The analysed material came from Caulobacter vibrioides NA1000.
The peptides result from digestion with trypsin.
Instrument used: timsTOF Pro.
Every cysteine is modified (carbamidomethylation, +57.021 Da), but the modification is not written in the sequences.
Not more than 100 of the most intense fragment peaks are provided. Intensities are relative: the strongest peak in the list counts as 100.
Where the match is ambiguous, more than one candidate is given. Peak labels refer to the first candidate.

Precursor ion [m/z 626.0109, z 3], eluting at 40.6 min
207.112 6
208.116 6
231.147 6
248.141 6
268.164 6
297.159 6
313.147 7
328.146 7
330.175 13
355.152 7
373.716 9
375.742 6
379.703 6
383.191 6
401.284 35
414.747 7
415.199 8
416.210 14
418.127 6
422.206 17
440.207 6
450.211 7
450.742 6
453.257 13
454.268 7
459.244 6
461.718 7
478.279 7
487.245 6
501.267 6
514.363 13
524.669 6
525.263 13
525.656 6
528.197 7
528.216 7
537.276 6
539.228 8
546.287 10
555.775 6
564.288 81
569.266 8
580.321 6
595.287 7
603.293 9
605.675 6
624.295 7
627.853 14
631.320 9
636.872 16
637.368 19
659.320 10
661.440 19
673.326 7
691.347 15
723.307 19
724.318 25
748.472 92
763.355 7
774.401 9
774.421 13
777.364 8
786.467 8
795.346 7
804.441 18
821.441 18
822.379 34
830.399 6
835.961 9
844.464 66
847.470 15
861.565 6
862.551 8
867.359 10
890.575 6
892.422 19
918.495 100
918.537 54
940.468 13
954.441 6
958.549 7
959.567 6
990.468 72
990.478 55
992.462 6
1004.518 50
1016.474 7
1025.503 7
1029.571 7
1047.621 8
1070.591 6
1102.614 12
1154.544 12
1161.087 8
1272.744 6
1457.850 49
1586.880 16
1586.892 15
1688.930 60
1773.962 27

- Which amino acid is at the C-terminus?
  R, that is, arginine.

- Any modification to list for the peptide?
  The answer is no.

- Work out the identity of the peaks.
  {"401.284": "y3+", "514.363": "y4+", "661.440": "y5+", "748.472": "y6+", "861.565": "y7+", "1047.621": "y9+", "1272.744": "y11+", "636.872": "y11++", "1457.850": "y13+", "1586.892": "y14+", "844.464": "y15++", "415.199": "b8++", "627.853": "y11-H2O++", "835.961": "y15-NH3++", "555.775": "b11-H2O++", "673.326": "b13-NH3++", "525.263": "int. PQEGI", "637.368": "y11++ isotope"}

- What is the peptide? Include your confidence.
  TSTEGKPQEGISFLLLR
Confidence in the match: 0.99
Looks chimeric with: AHVQQPLAIPETMSLLK, charge 3, m/z 626.01; its peaks: b5+ 564.288, b7+ 774.421, y7+ 821.441, y8+ 918.495, b9+ 958.549, y10+ 1102.614